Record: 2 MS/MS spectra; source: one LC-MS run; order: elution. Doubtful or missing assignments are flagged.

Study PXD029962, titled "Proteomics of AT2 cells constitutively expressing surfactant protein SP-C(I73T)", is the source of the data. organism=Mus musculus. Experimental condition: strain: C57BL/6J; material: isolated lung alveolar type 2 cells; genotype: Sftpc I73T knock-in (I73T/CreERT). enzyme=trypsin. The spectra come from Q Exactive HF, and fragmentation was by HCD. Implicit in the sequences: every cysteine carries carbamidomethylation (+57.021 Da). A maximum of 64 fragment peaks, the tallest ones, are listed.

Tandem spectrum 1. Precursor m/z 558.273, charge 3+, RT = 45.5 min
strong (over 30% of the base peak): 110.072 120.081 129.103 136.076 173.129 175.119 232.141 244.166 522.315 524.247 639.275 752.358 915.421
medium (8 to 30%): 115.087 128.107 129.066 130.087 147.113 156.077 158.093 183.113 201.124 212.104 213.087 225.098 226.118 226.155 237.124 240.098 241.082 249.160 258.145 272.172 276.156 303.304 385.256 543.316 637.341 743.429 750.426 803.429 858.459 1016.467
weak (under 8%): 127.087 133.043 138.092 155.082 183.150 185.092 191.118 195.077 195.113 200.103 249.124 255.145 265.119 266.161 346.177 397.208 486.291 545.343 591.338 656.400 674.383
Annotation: -
Leading candidate: none found
Measured neutral mass: 1671.797 Da

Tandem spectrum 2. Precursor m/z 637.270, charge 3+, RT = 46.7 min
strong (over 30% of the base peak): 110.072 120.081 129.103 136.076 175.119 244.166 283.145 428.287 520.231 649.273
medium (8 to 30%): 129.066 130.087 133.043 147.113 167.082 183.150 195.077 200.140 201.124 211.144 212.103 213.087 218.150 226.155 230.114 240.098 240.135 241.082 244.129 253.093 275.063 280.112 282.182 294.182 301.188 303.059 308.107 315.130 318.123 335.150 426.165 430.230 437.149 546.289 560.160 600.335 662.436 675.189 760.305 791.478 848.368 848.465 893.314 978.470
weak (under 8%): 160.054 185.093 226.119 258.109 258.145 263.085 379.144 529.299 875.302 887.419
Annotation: -
Leading candidate: not identified
Measured neutral mass: 1908.788 Da